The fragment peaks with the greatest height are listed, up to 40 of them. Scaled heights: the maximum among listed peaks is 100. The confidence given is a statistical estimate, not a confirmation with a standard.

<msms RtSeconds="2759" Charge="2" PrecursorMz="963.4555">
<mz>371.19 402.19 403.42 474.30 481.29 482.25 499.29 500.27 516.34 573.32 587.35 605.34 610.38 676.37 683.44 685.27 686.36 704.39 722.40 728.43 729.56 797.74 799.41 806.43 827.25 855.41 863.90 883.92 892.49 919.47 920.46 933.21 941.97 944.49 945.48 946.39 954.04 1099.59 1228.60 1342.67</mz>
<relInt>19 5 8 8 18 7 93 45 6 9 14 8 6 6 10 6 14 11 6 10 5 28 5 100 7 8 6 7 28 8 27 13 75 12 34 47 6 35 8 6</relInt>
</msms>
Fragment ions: 683.44 = y6 | 855.41 = y8 +GD | 1099.59 = y10 +PF | 1228.60 = y11 +E | 1342.67 = y12 +N | 722.40 = y13^2+ +T | 806.43 = y15^2+ +PA | 863.90 = y16^2+ +D | 892.49 = y17^2+ +G | 827.25 = b8 | 799.41 = a8
Peptide candidates:
1. [+43.0058]-VGDPATNEPFGDTHANLK | probable, 85%
PTMs: carbamylation on the N-terminus
Precursor mass error: +2.6 ppm
Bonds covered: 9 of 17
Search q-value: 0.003
Neutral mass: 1924.896 Da
Order not fixed by the main ion series: P4-A5, P9-F10, G11-D12, T13-K18

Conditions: Origin (species): Acidithiobacillus caldus. Experimental condition: strain: DSM 8584; genome: GCF_000175575.2; setting: axenic continuous culture, 38 °C; medium: Mackintosh basal salt medium with 5 mM potassium tetrathionate, pH 2.0. Protease used: trypsin. Measured on LTQ Orbitrap Elite (CID). MS2 resolution: low (0.5 m/z tolerance).